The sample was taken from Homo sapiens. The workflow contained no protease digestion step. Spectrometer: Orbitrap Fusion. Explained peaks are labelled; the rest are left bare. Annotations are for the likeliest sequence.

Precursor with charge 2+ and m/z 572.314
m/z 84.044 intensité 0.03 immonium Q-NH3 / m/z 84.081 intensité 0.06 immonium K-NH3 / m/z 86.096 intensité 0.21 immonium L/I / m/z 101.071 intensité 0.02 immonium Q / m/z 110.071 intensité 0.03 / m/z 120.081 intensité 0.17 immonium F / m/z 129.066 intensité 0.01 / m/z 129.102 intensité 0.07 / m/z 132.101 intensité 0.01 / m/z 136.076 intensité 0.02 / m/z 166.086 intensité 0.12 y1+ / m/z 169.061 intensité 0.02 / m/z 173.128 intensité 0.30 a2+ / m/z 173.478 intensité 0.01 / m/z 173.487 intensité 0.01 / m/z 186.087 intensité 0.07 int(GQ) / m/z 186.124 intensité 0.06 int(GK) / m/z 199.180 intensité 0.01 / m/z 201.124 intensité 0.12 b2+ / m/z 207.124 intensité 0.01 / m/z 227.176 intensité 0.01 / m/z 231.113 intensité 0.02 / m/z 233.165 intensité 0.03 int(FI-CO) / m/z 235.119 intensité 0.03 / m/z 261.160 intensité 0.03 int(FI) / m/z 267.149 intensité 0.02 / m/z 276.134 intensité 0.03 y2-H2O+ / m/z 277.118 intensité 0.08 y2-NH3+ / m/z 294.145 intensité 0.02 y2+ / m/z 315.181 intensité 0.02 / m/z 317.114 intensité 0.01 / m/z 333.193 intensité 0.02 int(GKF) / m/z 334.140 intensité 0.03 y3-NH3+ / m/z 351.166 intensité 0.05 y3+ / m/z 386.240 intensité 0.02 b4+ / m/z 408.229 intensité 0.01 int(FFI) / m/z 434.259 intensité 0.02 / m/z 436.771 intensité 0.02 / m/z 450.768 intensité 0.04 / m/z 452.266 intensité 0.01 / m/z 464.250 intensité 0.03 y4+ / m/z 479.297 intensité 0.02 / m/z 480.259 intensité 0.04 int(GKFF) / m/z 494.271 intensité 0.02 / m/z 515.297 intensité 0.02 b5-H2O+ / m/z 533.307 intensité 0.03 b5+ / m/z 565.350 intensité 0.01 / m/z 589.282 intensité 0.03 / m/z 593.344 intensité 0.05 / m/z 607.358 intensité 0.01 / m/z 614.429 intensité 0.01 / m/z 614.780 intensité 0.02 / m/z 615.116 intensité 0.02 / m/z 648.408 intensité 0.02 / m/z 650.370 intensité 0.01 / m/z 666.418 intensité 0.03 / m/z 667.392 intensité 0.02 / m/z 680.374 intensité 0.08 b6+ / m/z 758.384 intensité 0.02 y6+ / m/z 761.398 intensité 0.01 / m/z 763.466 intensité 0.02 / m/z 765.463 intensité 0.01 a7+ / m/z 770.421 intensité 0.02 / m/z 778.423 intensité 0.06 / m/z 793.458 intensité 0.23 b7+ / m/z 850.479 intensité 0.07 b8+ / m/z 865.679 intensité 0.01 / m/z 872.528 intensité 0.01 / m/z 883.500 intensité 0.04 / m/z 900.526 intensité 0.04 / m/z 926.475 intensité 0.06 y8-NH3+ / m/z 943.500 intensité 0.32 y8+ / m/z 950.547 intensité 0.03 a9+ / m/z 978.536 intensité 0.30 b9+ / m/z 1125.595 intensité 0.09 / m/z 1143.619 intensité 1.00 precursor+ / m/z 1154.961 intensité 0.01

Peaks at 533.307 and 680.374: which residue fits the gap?
Measured gap 147.067 versus residue mass 147.068: a match to phenylalanine (F).

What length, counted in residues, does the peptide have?
10 residues in total.

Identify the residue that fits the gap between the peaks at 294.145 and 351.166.
The gap amounts to 57.021; the matching residue is glycine (G) at residue mass 57.021.

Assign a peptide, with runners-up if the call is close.
SLGKFFIGQF [99%]